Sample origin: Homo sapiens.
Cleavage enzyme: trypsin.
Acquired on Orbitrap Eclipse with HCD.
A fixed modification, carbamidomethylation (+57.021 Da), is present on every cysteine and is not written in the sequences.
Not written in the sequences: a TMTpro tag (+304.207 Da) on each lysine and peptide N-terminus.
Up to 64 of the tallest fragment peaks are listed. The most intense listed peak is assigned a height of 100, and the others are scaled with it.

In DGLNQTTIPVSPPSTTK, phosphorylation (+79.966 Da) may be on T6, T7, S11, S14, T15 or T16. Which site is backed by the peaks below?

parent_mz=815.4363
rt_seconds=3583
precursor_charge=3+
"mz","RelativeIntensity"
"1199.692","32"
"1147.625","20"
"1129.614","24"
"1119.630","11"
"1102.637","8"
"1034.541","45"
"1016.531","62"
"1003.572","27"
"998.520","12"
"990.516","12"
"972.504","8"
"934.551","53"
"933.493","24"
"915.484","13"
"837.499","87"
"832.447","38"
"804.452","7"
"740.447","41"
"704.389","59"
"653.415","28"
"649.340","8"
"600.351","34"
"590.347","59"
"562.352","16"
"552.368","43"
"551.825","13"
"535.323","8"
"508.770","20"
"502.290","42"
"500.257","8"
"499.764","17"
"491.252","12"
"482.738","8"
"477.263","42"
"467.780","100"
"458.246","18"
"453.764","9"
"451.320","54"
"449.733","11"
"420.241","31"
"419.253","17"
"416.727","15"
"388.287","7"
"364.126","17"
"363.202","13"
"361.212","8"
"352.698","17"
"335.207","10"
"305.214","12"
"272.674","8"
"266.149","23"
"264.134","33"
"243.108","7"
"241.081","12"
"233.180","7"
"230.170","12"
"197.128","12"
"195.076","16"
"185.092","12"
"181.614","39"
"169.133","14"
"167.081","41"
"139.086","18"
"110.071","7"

Assigned site S11: DGLNQTTIPVS[Phospho]PPSTTK. Checked against y_6++ at 467.780, y_5 at 837.499 and y_6 at 934.551: S11 fits, no fit for S14. The fragment evidence, y_9++ at 649.340, b_7 at 1034.541 and b_8 at 1147.625, agrees with S11 but not with T7. The signal assigned to y_6++ at 467.780, y_5 at 837.499 and y_6 at 934.551 is compatible with S11 and not with T15.

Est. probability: 99%
Assignments: {"PS-H2O internal": 167.081, "PV-CO internal": 169.133, "PS internal": 185.092, "PV internal": 197.128, "NQ internal": 243.108, "tag ion": 305.214, "PVS[Phospho] internal": 364.126, "y_5++": 419.253, "b_1": 420.241, "y_1": 451.320, "y_6++": 467.780, "b_2": 477.263, "y_7-H3PO4++": 502.290, "y_8-H3PO4++": 551.825, "y_2": 552.368, "a_3": 562.352, "b_3": 590.347, "y_9-H3PO4++": 600.351, "y_9++": 649.340, "y_3": 653.415, "b_4": 704.389, "y_4": 740.447, "a_5": 804.452, "b_5": 832.447, "y_5": 837.499, "b_6-H2O": 915.484, "b_6": 933.493, "y_6": 934.551, "y_7-H3PO4": 1003.572, "b_7-H2O": 1016.531, "b_7": 1034.541, "y_8-H3PO4": 1102.637, "a_8": 1119.630, "b_8-H2O": 1129.614, "b_8": 1147.625, "y_9-H3PO4": 1199.692}